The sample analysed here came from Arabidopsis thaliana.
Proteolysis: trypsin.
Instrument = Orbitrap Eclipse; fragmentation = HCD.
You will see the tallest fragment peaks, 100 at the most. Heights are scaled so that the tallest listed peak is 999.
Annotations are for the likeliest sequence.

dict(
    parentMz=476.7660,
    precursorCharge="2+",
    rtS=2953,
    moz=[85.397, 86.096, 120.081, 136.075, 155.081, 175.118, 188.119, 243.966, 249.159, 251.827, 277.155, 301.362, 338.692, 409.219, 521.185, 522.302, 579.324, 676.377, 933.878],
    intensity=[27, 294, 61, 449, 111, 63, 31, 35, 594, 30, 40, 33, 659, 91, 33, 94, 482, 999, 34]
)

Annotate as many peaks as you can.
86.096 Imm-L/I, 120.081 Imm-F, 136.075 Imm-Y, 155.081 internal PG, 175.118 y1, 249.159 a2, 277.155 b2, 338.692 y6 2+, 409.219 y3, 522.302 y4, 579.324 y5, 676.377 y6

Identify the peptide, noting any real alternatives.
YIPGISFR
Reliability: 99%

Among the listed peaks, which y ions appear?
y1, y3, y4, y5 and y6.

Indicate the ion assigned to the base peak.
m/z 676.377 is assigned as y6, that is, the last 6 residues (PGISFR), charge 1+.